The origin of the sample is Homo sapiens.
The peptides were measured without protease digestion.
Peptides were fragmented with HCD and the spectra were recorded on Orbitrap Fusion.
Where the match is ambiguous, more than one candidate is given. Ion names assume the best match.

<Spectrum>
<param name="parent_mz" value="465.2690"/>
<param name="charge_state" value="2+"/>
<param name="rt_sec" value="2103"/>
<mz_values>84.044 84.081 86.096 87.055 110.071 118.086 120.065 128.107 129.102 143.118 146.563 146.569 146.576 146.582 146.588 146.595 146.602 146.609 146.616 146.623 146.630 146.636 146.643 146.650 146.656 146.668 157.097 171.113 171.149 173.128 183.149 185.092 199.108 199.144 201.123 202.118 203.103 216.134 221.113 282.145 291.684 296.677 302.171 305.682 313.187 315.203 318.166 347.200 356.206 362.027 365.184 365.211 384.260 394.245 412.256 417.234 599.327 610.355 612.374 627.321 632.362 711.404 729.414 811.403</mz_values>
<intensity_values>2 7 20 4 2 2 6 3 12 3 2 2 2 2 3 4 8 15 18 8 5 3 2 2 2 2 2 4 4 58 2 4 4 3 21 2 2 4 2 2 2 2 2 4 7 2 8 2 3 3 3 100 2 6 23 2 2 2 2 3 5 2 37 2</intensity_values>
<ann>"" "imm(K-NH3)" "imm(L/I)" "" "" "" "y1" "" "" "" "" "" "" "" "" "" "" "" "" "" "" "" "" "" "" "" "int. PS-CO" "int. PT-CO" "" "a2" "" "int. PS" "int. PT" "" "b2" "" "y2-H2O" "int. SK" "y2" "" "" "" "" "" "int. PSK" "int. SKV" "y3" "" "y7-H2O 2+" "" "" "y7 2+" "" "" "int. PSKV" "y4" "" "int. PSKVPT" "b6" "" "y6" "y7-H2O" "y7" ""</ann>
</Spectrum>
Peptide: SLPSKVPTT
Chance of being right: 99%
Modifications: none | Molecular formula: C41H72N10O14 | Monoisotopic mass: 928.5229 Da | Error: +0.5 ppm | Intensity explained: 68% | Backbone bonds with an ion: 6 of 8 | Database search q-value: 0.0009 | Protein: Mitochondrial antiviral-signaling protein (MAVS, Q7Z434) | Protein positions: 293-301 | Order not fixed by the main ion series: S1-L2, S4-K5